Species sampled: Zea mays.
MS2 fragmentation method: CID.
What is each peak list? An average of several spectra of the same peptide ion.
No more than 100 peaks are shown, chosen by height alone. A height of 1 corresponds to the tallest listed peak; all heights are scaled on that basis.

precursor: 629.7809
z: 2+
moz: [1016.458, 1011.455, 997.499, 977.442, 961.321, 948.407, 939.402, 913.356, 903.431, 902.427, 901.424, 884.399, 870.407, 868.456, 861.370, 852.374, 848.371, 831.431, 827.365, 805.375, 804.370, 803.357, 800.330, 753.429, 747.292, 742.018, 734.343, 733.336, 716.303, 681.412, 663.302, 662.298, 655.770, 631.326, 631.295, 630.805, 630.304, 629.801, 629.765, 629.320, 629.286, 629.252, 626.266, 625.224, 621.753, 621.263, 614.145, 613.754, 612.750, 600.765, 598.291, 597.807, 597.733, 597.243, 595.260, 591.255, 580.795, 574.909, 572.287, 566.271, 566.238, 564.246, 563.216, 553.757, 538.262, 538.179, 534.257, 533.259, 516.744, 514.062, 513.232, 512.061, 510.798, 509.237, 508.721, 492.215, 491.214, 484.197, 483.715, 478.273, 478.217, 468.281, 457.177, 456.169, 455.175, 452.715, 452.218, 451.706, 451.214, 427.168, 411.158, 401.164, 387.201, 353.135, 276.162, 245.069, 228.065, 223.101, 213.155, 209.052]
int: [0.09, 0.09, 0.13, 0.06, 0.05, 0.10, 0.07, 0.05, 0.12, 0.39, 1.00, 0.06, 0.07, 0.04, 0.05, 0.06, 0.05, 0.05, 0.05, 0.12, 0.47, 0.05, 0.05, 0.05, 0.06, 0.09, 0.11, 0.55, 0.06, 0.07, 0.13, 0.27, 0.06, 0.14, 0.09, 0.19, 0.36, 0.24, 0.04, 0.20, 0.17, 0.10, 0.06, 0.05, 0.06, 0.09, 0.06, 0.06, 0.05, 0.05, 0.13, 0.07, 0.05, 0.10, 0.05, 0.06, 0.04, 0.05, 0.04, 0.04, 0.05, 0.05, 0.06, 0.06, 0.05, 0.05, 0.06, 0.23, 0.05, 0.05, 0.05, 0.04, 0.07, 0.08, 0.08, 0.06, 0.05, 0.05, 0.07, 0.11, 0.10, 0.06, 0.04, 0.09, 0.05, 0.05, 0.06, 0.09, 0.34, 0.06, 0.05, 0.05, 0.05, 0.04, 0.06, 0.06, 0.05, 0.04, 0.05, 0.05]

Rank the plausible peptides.
1. (+42.01)-AEDPAAEQETR: 99%

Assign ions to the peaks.
276.162 -> y2 | 533.259 -> y4 | 662.298 -> y5 | 733.336 -> y6 | 804.370 -> y7 | 901.424 -> y8 | 451.214 -> y8++ | 1016.458 -> y9 | 508.721 -> y9++ | 455.175 -> b4 | 597.243 -> b6 | 716.303 -> y6-NH3 | 884.399 -> y8-NH3 | 564.246 -> y10-H2O++ | 621.263 -> p-NH3++ | 629.765 -> p++ | 245.069 -> int(ED) | 626.266 -> int(PAAEQE) | 534.257 -> y4 M+1 | 663.302 -> y5 M+1 | 734.343 -> y6 M+1 | 805.375 -> y7 M+1 | 902.427 -> y8 M+1 | 903.431 -> y8 M+2